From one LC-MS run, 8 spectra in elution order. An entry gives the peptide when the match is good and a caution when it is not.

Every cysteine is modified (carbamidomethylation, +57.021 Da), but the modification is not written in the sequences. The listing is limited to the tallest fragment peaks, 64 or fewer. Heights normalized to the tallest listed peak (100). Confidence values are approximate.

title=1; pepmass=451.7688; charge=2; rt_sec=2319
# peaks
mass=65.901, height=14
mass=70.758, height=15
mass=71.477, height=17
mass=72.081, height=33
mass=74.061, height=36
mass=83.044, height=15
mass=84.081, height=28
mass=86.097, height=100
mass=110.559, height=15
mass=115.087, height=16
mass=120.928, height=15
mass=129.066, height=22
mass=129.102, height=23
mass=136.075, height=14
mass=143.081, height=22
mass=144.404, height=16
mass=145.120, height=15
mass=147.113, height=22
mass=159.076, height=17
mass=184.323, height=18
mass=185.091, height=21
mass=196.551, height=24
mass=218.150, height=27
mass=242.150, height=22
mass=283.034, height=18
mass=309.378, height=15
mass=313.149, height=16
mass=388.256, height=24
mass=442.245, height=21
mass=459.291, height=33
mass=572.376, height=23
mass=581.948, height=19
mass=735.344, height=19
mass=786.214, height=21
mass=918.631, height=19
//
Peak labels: immonium L/I at 86.097 | immonium T at 74.061 | y5 at 459.291 | immonium K-NH3 at 84.081 | y2 at 218.150 | y4 at 388.256 | y1-H2O at 129.102 | y6 at 572.376 | b2 at 129.066 | int. LAG at 242.150 | y1 at 147.113 | b4-H2O at 313.149
Possible peptides:
1. AGTTLAGLAK - very high

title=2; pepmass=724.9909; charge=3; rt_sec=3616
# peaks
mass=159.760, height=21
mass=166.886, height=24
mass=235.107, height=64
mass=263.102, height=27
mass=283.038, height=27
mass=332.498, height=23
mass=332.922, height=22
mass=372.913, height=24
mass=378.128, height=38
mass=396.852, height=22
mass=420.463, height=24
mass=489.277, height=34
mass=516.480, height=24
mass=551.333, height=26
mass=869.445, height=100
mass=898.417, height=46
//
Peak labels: y9 at 869.445 | a2 at 235.107 | y17++ at 898.417 | b3 at 378.128 | y5 at 489.277 | b2 at 263.102
Possible peptides:
1. DFDPGQDTYQHPPADGGSLR - low

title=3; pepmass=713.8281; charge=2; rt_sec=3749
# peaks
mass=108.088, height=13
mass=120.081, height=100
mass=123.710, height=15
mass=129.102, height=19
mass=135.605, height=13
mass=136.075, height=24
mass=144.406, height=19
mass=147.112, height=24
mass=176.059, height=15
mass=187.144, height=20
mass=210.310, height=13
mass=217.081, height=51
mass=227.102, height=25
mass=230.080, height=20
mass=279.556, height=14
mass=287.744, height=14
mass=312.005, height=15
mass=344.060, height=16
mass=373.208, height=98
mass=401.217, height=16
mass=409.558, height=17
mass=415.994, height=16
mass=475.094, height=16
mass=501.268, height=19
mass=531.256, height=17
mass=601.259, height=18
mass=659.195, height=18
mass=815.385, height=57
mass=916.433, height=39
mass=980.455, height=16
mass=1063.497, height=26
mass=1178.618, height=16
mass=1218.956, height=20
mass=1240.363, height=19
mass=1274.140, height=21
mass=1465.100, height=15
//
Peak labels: immonium F at 120.081 | y3 at 373.208 | y9 at 815.385 | b2 at 217.081 | y10 at 916.433 | y11 at 1063.497 | int. PE at 227.102 | y1 at 147.112 | y1-H2O at 129.102 | y5 at 501.268
Possible peptides:
1. TDFFTGGEAGAPEK - very high

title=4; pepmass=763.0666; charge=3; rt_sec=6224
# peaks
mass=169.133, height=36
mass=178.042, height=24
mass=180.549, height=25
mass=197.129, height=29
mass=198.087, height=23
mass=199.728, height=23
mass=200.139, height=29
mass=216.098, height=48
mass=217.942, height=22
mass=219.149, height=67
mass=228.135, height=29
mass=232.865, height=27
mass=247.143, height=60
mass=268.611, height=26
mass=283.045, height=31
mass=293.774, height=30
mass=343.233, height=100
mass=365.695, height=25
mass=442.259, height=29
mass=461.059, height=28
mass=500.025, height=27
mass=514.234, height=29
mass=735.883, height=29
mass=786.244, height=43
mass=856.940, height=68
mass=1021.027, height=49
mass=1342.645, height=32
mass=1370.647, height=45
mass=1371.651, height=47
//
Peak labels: y3 at 343.233 | y16++ at 856.940 | a2 at 219.149 | b2 at 247.143 | y19++ at 1021.027 | y13++ at 735.883
Possible peptides:
1. VFTNIGNAYRPSTGFFTAPVK - low

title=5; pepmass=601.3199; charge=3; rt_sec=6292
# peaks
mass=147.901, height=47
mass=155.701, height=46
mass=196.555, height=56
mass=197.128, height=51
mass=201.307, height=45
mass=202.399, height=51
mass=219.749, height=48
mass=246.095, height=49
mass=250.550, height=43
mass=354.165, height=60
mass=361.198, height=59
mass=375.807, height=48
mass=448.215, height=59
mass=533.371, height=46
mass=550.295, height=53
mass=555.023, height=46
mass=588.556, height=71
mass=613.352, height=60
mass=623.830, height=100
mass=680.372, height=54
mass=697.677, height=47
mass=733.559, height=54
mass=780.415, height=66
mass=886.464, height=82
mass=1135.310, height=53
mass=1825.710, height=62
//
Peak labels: y11++ at 623.830 | y8 at 886.464 | y14++ at 780.415 | b3-H2O at 354.165 | int. FGR at 361.198 | y4 at 448.215 | y12++ at 680.372 | y10++ at 550.295
Possible peptides:
1. ELEAIFGRPILDGSER - high

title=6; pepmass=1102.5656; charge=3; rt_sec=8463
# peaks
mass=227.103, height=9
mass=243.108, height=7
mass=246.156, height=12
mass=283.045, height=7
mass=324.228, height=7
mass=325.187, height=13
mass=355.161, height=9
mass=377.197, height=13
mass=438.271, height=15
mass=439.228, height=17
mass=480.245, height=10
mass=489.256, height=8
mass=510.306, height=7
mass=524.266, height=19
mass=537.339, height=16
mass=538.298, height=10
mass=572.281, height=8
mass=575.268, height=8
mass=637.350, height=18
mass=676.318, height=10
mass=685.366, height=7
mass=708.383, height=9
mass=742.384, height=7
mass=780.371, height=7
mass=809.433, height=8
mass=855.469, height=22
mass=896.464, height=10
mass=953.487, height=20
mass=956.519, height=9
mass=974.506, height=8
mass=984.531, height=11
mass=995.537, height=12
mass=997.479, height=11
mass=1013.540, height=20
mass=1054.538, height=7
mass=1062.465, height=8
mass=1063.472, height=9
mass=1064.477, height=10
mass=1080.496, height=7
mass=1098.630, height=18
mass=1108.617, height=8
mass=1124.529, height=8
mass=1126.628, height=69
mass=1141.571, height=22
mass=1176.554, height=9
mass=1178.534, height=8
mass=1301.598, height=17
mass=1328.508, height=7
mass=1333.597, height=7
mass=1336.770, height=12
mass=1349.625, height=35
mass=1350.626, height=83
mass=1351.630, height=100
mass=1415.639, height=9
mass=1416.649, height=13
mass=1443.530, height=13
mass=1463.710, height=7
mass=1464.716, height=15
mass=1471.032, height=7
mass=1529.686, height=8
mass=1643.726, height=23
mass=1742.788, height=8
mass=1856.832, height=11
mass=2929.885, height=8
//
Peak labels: b11 at 1126.628 | y15 at 1643.726 | b8 at 855.469 | y11 at 1141.571 | y9 at 953.487 | b10 at 1013.540 | y4 at 524.266 | a11 at 1098.630 | y5 at 637.350 | y12 at 1301.598 | int. PIINV at 537.339 | int. PIIN at 438.271 | y13 isotope at 1416.649 | y3 at 377.197 | b13 at 1336.770 | y2 at 246.156 | b10-H2O at 995.537 | y17 at 1856.832 | y8 at 896.464 | y6 at 708.383 | y13 at 1415.639 | b9 at 956.519 | b5 at 572.281 | y14 at 1529.686 | y16 at 1742.788 | y11-NH3 at 1124.529 | y7 at 809.433 | b11-H2O at 1108.617 | y10 at 1054.538 | b6 at 685.366 | int. IPI at 324.228 | b7 at 742.384
Possible peptides:
1. AIYHSLGLTGIPIINVNNNCSTGSTALFMAR - very high

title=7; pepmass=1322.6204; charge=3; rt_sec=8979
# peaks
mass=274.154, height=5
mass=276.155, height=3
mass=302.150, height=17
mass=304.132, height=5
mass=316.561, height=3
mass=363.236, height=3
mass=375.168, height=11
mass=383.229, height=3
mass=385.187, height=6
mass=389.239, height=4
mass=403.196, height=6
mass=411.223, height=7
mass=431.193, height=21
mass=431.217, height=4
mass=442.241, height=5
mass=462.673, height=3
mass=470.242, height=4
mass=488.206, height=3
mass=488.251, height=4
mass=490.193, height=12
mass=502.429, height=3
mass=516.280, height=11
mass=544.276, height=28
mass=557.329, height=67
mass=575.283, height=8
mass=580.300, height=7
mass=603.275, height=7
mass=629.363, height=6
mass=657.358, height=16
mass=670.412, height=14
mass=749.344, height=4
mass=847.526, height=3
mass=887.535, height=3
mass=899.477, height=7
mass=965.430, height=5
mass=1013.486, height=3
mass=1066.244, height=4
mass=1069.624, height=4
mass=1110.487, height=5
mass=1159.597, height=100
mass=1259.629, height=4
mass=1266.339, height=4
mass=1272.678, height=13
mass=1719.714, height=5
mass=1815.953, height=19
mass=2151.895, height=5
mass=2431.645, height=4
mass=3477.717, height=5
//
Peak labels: y10 at 1159.597 | y5 at 557.329 | int. PGFEL at 544.276 | int. PGFE at 431.193 | y16 at 1815.953 | int. FGP at 302.150 | int. PGFELI at 657.358 | y6 at 670.412 | y11 at 1272.678 | int. PYND at 490.193 | b4 at 375.168 | b6 at 575.283 | y10++ at 580.300 | int. PYNDI at 603.275 | int. PALE at 411.223 | y8 at 899.477 | b10 at 965.430 | b3 at 304.132 | b5-H2O at 470.242 | b5 at 488.251 | y3 at 389.239 | b8 at 749.344 | y2 at 276.155
Possible peptides:
1. TMAAISSSTDPSSYDGFGPFMPGFELIPYNDIPALEK - high

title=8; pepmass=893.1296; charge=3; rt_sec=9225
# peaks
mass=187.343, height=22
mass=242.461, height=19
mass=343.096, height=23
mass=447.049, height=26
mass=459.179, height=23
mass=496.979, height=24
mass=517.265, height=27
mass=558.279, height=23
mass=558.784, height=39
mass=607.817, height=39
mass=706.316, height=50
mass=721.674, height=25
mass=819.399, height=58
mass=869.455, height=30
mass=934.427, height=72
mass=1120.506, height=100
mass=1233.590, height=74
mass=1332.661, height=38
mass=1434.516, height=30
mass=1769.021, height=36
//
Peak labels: y9 at 1120.506 | y10 at 1233.590 | y8 at 934.427 | y7 at 819.399 | y6 at 706.316 | y11 at 1332.661
Possible peptides:
1. LMAQEFAALGTVLVLWDINQEGMK - high

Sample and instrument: Derived from Sparus aurata. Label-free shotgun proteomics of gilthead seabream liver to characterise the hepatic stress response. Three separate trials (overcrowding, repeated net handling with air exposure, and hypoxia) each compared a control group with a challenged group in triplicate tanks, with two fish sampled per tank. The protease here was trypsin. Acquisition was done on Q Exactive.